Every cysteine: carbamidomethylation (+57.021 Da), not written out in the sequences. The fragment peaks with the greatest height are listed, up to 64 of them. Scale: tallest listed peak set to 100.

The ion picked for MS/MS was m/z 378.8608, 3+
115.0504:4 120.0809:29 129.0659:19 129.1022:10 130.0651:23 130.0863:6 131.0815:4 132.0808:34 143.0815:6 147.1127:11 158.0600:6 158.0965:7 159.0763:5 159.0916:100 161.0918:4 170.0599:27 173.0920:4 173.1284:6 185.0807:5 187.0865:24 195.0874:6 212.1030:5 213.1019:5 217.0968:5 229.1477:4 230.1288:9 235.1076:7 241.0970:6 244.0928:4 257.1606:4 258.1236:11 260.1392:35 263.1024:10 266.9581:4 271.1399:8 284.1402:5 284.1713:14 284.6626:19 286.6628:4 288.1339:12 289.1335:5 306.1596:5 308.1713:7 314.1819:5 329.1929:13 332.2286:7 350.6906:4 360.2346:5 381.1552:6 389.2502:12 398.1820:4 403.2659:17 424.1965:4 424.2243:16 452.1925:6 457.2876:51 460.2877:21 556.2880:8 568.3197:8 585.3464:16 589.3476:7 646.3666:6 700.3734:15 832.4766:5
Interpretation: TWFDQPGRK 99%
Mods: none
Molecular formula: C52H75N15O14
Theoretical neutral mass: 1133.5618 Da
Precursor error: -1.1 ppm
Share of listed intensity explained: 47%
Bonds covered: 6 of 8
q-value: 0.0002
Protein: 60S ribosomal protein L13 (A0A0F7SPD5)
Species: Phaffia rhodozyma
Precursor neutral mass: 1133.561 Da
Residues the ladder does not order: T1-W2, G7-R8
Fragment ions:
115.0504 4 unknown
120.0809 29 imm F
129.0659 19 unknown
129.1022 10 y1-H2O
130.0651 23 unknown
130.0863 6 y1-NH3
131.0815 4 unknown
132.0808 34 unknown
143.0815 6 unknown
147.1127 11 y1
158.0600 6 unknown
158.0965 7 unknown
159.0763 5 unknown
159.0916 100 imm W
161.0918 4 unknown
170.0599 27 unknown
173.0920 4 unknown
173.1284 6 unknown
185.0807 5 unknown
187.0865 24 unknown
195.0874 6 unknown
212.1030 5 unknown
213.1019 5 unknown
217.0968 5 unknown
229.1477 4 y4++
230.1288 9 unknown
235.1076 7 FD-CO internal
241.0970 6 unknown
244.0928 4 DQ internal
257.1606 4 unknown
258.1236 11 unknown
260.1392 35 a2
263.1024 10 FD internal
266.9581 4 unknown
271.1399 8 unknown
284.1402 5 unknown
284.1713 14 unknown
284.6626 19 y5-NH3++
286.6628 4 unknown
288.1339 12 b2
289.1335 5 unknown
306.1596 5 unknown
308.1713 7 unknown
314.1819 5 unknown
329.1929 13 unknown
332.2286 7 unknown
350.6906 4 y6++
360.2346 5 y3
381.1552 6 unknown
389.2502 12 unknown
398.1820 4 unknown
403.2659 17 unknown
424.1965 4 unknown
424.2243 16 y7++
452.1925 6 unknown
457.2876 51 y4
460.2877 21 unknown
556.2880 8 unknown
568.3197 8 y5-NH3
585.3464 16 y5
589.3476 7 unknown
646.3666 6 unknown
700.3734 15 y6
832.4766 5 unknown

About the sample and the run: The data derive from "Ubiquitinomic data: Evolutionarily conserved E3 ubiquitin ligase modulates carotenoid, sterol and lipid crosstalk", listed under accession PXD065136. Species sampled: Phaffia rhodozyma. Experimental condition: strain: CBS 6938; material: cells; time: 12 h culture; extract: K-ε-GG ubiquitin remnant peptide enrichment. Proteins were digested with trypsin. Instrument used: Q Exactive HF-X. Fragmentation used: HCD.